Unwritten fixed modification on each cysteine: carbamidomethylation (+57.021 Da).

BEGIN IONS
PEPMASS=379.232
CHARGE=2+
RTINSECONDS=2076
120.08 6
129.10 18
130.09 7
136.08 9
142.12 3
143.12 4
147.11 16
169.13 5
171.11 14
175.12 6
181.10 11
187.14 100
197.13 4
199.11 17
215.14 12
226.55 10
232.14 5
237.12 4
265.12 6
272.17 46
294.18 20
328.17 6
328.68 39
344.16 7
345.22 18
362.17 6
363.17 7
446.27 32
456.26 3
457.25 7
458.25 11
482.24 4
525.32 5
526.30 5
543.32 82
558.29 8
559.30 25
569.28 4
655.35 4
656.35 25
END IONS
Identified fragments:
- int(IG-CO), 143.12
- int(IG), 171.11
- y1, 175.12
- int(PT-H2O), 181.10
- a2, 187.14
- b2-H2O, 197.13
- int(PT), 199.11
- b2, 215.14
- y2, 232.14
- y5++, 272.17
- b3-H2O, 294.18
- y3, 345.22
- y4, 446.27
- y5-H2O, 525.32
- y5, 543.32
Likeliest peptide: TLPTIGR - 99%
Modified residues: none
Formula: C33H60N10O10
Calculated mass: 756.4494 Da
Intensity explained: 61%
Measured neutral mass: 756.449 Da

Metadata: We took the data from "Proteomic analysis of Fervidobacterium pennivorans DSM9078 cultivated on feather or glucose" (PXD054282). This sample is of Fervidobacterium pennivorans DSM 9078 origin. Recorded for this sample: strain: DSM 9078; genome: CP003260. Protease for the digest: trypsin. The instrument was Orbitrap Exploris 480.